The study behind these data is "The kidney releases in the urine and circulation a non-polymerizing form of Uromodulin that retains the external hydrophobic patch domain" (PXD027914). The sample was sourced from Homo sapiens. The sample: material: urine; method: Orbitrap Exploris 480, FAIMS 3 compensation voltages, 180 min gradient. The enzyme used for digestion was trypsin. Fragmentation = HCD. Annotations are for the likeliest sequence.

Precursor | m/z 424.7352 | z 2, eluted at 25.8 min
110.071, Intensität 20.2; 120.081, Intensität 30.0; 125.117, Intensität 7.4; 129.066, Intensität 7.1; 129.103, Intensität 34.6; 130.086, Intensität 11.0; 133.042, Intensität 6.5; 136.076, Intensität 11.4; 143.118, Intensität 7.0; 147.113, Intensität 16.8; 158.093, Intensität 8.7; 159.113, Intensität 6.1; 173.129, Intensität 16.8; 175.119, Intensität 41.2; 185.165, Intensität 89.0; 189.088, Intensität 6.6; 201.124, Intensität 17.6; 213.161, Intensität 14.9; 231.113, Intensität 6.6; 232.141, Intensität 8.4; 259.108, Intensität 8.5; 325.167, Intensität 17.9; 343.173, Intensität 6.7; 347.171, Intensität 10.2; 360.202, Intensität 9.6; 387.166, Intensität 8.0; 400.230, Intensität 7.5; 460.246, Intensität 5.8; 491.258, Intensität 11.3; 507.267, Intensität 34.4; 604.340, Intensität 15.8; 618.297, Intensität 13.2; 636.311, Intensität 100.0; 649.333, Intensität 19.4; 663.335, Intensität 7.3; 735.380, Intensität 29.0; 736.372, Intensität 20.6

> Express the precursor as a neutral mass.
By the relation M = (m/z − 1.00728) × 2, M is 847.456 Da.

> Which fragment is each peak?
y1 +R at 175.119, y2 +G at 232.141, y3 +Q at 360.202, y4 +F at 507.267, y5 +E at 636.311, y6 +V at 735.380, b2 +LV at 213.161, y1-NH3 at 158.093, y3-NH3 at 343.173, y5-H2O at 618.297, a2 at 185.165, Imm-F at 120.081

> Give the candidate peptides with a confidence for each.
1. LVEFQGR (0.99)

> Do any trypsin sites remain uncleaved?
No.

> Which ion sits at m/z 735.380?
m/z 735.380 is labelled y6, which refers to the last 6 residues (VEFQGR), charge 1+.